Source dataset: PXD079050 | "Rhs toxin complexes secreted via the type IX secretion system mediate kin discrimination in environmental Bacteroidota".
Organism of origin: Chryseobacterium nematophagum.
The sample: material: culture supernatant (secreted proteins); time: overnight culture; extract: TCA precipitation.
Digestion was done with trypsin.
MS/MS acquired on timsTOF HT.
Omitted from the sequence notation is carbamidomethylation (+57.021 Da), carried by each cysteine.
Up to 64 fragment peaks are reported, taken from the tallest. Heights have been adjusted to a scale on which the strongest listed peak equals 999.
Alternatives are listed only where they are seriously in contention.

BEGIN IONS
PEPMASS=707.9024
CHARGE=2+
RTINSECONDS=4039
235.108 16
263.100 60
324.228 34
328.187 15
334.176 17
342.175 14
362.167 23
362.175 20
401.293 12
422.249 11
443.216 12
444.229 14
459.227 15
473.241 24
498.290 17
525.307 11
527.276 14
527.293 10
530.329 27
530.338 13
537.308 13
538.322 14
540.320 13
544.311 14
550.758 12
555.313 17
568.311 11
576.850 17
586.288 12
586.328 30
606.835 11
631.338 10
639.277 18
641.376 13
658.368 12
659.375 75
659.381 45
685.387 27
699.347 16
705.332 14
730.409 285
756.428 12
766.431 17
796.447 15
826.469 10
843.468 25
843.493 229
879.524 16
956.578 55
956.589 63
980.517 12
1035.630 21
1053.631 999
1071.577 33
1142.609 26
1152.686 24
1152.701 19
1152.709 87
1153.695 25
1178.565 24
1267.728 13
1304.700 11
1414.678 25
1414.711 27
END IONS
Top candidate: FDVPLLAEELLR
Confidence: confident, 99%
Theoretical neutral mass: 1413.7868 Da
Precursor mass error: +2.5 ppm
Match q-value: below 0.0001
Measured neutral mass: 1413.790 Da
Order taken from the database: L10-R12
Peak labels: y3 401.293; y4 530.329; y5 659.375; y6 730.409; y7 843.493; y7 2+ 422.249; y8 956.578; y9 1053.631; y10 1152.701; y10 2+ 576.850; y11 1267.728; b2 263.100; b3 362.175; b4 459.227; b6 685.387; b7 756.428; y7-NH3 826.469; y9-H2O 1035.630; a2 235.108; a3 334.176; int(PLL) 324.228; int(LAEE) 443.216; y10 13C 1153.695